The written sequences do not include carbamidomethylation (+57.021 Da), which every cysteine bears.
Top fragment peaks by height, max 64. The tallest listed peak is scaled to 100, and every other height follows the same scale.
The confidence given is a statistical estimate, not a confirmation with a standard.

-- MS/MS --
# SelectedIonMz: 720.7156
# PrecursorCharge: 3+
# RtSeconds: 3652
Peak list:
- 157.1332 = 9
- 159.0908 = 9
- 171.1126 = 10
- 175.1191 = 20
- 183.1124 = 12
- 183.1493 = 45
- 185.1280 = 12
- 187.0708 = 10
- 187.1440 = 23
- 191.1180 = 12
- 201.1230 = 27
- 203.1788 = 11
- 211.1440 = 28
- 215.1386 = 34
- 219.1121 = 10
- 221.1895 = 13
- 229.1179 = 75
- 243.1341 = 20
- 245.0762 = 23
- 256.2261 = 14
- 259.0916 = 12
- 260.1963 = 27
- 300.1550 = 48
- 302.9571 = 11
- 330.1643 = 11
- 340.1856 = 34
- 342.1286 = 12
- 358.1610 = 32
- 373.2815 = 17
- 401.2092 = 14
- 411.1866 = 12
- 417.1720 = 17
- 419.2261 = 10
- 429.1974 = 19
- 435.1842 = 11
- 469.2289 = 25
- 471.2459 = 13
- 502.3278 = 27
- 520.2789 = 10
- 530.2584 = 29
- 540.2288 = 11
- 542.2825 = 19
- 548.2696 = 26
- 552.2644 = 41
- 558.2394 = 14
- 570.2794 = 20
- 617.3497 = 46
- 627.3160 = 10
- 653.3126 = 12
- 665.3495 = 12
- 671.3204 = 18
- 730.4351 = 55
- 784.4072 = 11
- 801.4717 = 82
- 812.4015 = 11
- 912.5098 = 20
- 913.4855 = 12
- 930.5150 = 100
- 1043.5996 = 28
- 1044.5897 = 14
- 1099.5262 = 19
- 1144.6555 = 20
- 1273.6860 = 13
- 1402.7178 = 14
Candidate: LDAFTPIEETLEALDEILK - 99%
Modified residues: none
Elemental formula: C98H158N20O34
Explained intensity: 76%
Bonds covered: 14 of 18
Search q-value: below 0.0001
Organism: Frankia alni
Observed mass: 2159.125 Da
Order not fixed by the main ion series: L1-D2, F4-T5, P6-I7, L18-K19
Interpreted peaks: 260.1963 is y2, 373.2815 is y3, 187.1440 is y3++, 502.3278 is y4, 617.3497 is y5, 730.4351 is y6, 801.4717 is y7, 930.5150 is y8, 1043.5996 is y9, 1144.6555 is y10, 1273.6860 is y11, 1402.7178 is y12, 229.1179 is b2, 300.1550 is b3, 548.2696 is b5, 912.5098 is y8-H2O, 913.4855 is y8-NH3, 530.2584 is b5-H2O, 627.3160 is b6-H2O, 1099.5262 is b10-H2O, 201.1230 is a2, 520.2789 is a5, 157.1332 is internal AL-CO, 183.1493 is internal PI-CO, 185.1280 is internal AL, 187.0708 is internal DA, 191.1180 is internal AF-CO, 211.1440 is internal PI, 215.1386 is internal TL, 219.1121 is internal AF, 243.1341 is internal IE, 245.0762 is internal DE, 259.0916 is internal EE, 340.1856 is internal PIE, 358.1610 is internal LDE, 429.1974 is internal EALD, 435.1842 is internal DAFT, 469.2289 is internal PIEE, 471.2459 is internal LDEI, 570.2794 is internal PIEET

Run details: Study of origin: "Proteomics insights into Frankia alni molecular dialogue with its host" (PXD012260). Derived from Frankia alni ACN14a. Sample details: strain: ACN14a. Digest: trypsin. The instrument in this experiment was Q Exactive.